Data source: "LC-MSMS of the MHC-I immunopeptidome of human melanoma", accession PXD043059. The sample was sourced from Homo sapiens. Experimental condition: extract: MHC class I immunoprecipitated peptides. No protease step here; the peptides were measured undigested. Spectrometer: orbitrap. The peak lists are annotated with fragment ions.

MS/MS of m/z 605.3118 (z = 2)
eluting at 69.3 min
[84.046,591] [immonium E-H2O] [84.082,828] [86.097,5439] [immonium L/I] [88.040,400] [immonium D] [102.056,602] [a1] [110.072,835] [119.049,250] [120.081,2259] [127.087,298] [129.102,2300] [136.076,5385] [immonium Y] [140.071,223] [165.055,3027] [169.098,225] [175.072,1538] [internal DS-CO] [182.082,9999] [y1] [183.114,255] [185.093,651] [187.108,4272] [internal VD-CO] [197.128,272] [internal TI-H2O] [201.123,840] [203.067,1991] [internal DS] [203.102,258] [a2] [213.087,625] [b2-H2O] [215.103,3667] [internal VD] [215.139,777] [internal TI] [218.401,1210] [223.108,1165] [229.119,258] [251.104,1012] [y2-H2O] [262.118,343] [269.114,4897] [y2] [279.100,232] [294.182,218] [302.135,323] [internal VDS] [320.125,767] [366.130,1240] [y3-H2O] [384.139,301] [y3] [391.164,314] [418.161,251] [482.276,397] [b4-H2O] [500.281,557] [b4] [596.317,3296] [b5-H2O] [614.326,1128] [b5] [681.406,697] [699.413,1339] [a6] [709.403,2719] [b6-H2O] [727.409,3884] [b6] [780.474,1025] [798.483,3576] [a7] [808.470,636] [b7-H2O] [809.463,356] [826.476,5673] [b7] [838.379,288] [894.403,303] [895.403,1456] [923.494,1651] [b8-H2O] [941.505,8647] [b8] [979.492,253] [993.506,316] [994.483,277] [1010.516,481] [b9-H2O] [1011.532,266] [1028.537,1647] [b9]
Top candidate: ETIRNLVDSY (very high, 99%)
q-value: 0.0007 | Residues the ladder does not order: E1-R4